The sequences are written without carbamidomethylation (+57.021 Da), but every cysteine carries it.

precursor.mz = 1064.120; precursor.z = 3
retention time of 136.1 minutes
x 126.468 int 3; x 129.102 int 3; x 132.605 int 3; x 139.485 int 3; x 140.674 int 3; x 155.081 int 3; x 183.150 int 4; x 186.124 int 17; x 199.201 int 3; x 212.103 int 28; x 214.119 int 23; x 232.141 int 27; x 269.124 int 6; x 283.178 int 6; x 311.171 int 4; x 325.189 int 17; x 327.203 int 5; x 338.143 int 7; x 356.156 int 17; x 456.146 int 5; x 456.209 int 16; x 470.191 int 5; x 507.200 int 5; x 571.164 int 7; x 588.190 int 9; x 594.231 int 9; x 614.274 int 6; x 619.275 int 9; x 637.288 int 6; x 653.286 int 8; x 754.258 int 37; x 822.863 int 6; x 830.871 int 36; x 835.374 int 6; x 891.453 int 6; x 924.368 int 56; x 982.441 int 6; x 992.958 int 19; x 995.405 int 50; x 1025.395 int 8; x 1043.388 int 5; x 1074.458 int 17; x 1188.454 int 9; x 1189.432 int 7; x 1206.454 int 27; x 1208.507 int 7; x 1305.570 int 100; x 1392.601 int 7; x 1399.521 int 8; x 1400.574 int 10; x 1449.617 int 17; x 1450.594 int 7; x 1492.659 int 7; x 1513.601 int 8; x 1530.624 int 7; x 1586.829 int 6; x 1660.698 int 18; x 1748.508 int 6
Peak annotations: {"232.141": "y2", "507.200": "y4", "594.231": "y5", "754.258": "y6", "924.368": "y8", "995.405": "y9", "1208.507": "y12", "1305.570": "y13", "653.286": "y13²⁺", "1392.601": "y14", "1449.617": "y15", "1660.698": "y17", "830.871": "y17²⁺", "992.958": "y20²⁺", "588.190": "b6", "1043.388": "b10", "1206.454": "b11", "1530.624": "b14", "571.164": "b6-NH3", "1025.395": "b10-H2O", "1188.454": "b11-H2O", "1189.432": "b11-NH3", "1513.601": "b14-NH3", "155.081": "internal PG", "212.103": "internal NP", "214.119": "internal GGV", "269.124": "internal GNP", "311.171": "internal PGGV", "325.189": "internal PLN", "356.156": "internal PNGS", "456.209": "internal PTEQ", "619.275": "internal PTEQY"}
Candidate sequences:
#1 ADDDGNPTEQYPLNPNGSPGGVAGICSCDGR, probability 90%
PTMs: only the fixed ones; Formula: C128H196N40O52S2; Share of listed intensity explained: 79%; Source protein: Phosphoribosylformylglycinamidine synthase (PFAS, O15067); Residues: 1260-1290; Residues the ladder does not order: A1-N6, P7-Q10, P12-N14, P15-N16, G20-V22, G24-I25, C28-D29, G30-R31

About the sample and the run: Taxon: Homo sapiens. Experimental condition: strain: HEK293T; material: cells; method: Q Exactive, data-dependent MS/MS. Precursor fragmentation: HCD.